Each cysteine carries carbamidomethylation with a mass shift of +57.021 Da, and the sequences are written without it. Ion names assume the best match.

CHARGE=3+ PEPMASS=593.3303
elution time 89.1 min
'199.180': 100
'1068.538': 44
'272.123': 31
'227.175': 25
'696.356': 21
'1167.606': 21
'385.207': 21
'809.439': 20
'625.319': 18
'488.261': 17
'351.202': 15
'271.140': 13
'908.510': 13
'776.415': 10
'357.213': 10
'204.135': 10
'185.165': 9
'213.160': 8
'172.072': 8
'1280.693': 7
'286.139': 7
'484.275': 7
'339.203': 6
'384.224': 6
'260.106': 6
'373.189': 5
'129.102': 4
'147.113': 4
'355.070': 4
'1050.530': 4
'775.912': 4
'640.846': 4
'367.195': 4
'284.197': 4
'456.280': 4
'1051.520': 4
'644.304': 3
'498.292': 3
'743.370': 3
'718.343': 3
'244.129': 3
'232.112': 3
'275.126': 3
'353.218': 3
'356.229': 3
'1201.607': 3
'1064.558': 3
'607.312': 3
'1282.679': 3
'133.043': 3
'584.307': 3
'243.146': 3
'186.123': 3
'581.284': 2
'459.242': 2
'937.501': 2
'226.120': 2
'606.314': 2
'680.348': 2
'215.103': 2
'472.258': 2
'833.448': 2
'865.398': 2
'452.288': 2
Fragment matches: a(2) = 199.180, y(9) = 1068.538, internal GN(deam)V = 272.123, b(2) = 227.175, y(6) = 696.356, y(10) = 1167.606, internal LGN(deam)V = 385.207, y(7) = 809.439, y(5) = 625.319, y(4) = 488.261, y(3) = 351.202, y(8) = 908.510, y(14)++ = 776.415, y(2) = 204.135, internal VL-CO = 185.165, internal VL = 213.160, y(11) = 1280.693, internal LGN(deam) = 286.139, internal VC = 260.106, internal LVC = 373.189, y(1)-H2O = 129.102, y(1) = 147.113, y(11)++ = 640.846, b(3) = 284.197, y(9)-NH3 = 1051.520, b(5) = 498.292, internal VC-CO = 232.112, internal HH = 275.126, imm(C(cam)) = 133.043, y(10)++ = 584.307, y(2)-H2O = 186.123, internal N(deam)V = 215.103, internal VLVC = 472.258
Potential peptides: {"LLGN(deam)VLVCVLAHHFGK": "probable, 95%"}
Elemental formula: C82H132N22O20S
Theoretical neutral mass: 1776.9709 Da
Cleavages seen: 13 of 15
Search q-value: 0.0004
Protein match: Hemoglobin subunit beta (HBB, P68871)
Stretches of unproven order: N4-V5

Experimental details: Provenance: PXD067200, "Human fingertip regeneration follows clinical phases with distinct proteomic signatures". Sample origin: Homo sapiens. Recorded for this sample: material: wound fluid; clinical group: fingertip amputation wound; treatment: silicone finger cap. Digestion was done with trypsin. Recorded on Q Exactive HF.